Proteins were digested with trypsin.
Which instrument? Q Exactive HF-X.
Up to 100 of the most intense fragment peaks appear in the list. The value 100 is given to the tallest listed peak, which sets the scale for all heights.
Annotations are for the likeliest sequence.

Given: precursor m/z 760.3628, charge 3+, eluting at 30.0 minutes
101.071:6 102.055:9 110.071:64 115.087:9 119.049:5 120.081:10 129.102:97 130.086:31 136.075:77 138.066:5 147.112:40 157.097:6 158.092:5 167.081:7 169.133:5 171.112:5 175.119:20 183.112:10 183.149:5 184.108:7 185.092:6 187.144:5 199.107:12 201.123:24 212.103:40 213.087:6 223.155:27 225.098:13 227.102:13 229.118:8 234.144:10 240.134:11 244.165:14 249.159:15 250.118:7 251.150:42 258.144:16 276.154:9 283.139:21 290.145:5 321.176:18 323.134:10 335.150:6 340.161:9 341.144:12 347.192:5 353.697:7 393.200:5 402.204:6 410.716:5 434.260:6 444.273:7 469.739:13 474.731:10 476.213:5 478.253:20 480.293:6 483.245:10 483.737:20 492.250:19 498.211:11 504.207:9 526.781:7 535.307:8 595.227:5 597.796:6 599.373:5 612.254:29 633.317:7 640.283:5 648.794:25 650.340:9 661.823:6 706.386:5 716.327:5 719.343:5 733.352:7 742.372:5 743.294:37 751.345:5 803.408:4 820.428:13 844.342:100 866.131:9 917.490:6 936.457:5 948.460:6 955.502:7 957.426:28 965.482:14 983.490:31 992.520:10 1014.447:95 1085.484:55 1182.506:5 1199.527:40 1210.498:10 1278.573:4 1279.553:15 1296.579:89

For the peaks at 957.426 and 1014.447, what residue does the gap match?
The two peaks differ by 57.021; this matches glycine (G), residue mass 57.021.

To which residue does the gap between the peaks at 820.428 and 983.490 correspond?
Gap of 163.062 observed, consistent with residue mass 163.063 for tyrosine (Y).

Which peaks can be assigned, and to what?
[(102.055, "immonium E"), (110.071, "immonium H"), (136.075, "immonium Y"), (158.092, "y1-NH3+"), (171.112, "int GL"), (175.119, "y1+"), (184.108, "int PN-CO"), (199.107, "int TP"), (212.103, "int PN"), (223.155, "a2+"), (227.102, "int PE"), (251.150, "b2+"), (283.139, "int PNA"), (323.134, "int PEN-H2O"), (335.150, "y2+"), (340.161, "int PNAG"), (341.144, "int PEN"), (353.697, "b6++"), (402.204, "b7-NH3++"), (410.716, "b7++"), (480.293, "b4+"), (483.245, "b8-H2O++"), (483.737, "b8-NH3++"), (492.250, "b8++"), (498.211, "y3+"), (504.207, "int PENY"), (595.227, "y4-NH3+"), (597.796, "b10++"), (612.254, "y4+"), (633.317, "b11++"), (640.283, "y11-NH3++"), (648.794, "y11++"), (661.823, "b12++"), (706.386, "b6+"), (743.294, "y5+"), (803.408, "b7-NH3+"), (820.428, "b7+"), (844.342, "y6+"), (955.502, "a8+"), (957.426, "y7+"), (965.482, "b8-H2O+"), (983.490, "b8+"), (1014.447, "y8+"), (1085.484, "y9+"), (1182.506, "y10-NH3+"), (1199.527, "y10+"), (1278.573, "y11-H2O+"), (1279.553, "y11-NH3+"), (1296.579, "y11+")]

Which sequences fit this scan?
  HLKTPENYPNAGLTMNYC(cam)R (prob. 0.99)

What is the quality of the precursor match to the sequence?
+1.9 ppm, based on a calculated m/z of 760.3614.

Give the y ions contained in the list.
y1, y2, y3, y4, y5, y6, y7, y8, y9, y10 and y11.